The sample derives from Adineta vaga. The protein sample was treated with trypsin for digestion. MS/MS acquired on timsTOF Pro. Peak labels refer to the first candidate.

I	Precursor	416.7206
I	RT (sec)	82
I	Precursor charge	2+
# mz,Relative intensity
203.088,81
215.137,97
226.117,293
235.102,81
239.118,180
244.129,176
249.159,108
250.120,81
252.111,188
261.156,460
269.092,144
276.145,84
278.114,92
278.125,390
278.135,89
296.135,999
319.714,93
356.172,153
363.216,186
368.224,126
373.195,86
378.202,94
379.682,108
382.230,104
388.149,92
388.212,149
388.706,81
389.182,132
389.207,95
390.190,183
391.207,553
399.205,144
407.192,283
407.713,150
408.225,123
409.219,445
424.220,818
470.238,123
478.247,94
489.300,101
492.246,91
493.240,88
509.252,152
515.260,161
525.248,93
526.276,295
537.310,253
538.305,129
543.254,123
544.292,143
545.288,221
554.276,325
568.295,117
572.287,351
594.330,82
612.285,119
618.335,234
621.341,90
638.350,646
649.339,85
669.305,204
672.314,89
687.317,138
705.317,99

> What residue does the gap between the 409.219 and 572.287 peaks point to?
The peaks are 163.068 apart, matching tyrosine (Y) with residue mass 163.063.

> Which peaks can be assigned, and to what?
- 261.156: y(2)+
- 424.220: y(3)+
- 537.310: y(4)+
- 638.350: y(5)+
- 388.212: y(6)++
- 296.135: b(3)+
- 409.219: b(4)+
- 572.287: b(5)+
- 244.129: y(2)-NH3+
- 407.192: y(3)-NH3+
- 278.125: b(3)-H2O+
- 391.207: b(4)-H2O+
- 554.276: b(5)-H2O+
- 669.305: b(6)-NH3+
- 544.292: a(5)+
- 407.713: precursor-H2O++
- 215.137: int(TL)
- 250.120: int(YN-CO)
- 278.114: int(YN)
- 378.202: int(TLY)
- 492.246: int(TLYN)
- 515.260: int(HTLY)

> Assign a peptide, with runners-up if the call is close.
GHTLYNK - 0.98